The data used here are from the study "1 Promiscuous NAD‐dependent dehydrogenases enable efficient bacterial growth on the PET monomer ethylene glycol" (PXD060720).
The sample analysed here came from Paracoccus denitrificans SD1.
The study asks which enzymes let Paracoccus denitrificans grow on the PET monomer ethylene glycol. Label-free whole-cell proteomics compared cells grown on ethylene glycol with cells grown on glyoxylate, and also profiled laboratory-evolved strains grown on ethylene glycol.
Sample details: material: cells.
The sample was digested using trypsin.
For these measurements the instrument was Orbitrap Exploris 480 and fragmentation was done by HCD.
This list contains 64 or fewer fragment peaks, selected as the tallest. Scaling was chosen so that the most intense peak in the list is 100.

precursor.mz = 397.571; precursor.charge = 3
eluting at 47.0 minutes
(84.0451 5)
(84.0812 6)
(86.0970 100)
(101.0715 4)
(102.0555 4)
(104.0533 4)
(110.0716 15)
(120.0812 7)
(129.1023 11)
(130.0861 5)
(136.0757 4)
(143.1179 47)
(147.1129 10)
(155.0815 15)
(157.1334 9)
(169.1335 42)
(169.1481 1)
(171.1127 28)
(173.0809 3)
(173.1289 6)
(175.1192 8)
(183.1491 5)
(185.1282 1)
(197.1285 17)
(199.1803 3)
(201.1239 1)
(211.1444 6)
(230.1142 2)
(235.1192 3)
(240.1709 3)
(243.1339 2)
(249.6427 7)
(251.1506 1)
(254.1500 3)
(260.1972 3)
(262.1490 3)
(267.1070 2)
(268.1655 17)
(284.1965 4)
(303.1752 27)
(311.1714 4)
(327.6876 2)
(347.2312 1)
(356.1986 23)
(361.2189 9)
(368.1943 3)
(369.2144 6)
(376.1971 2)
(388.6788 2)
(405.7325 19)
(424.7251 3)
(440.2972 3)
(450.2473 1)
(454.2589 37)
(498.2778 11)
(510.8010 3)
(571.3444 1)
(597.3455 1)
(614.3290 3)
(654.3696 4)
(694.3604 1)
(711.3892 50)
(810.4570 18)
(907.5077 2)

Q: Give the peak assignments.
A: 175.1192 y1 +R, 262.1490 y2 +S, 361.2189 y3 +V, 498.2778 y4 +H, 249.6427 y4^2, 597.3455 y5 +V, 654.3696 y6 +G, 327.6876 y6^2, 711.3892 y7 +G, 356.1986 y7^2, 810.4570 y8 +V, 405.7325 y8^2, 907.5077 y9 +P, 454.2589 y9^2, 303.1752 y9^3, 510.8010 y10^2 +L, 171.1127 b2 +GI, 284.1965 b3 +L, 694.3604 y7-NH3, 143.1179 a2, 169.1335 internal-PV-CO, 183.1491 internal-LP-CO, 197.1285 internal-PV, 211.1444 internal-LP, 254.1500 internal-PVG, 311.1714 internal-PVGG, 86.0970 L/I immonium, 110.0716 H immonium

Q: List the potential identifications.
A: GILPVGGVHVSR 99%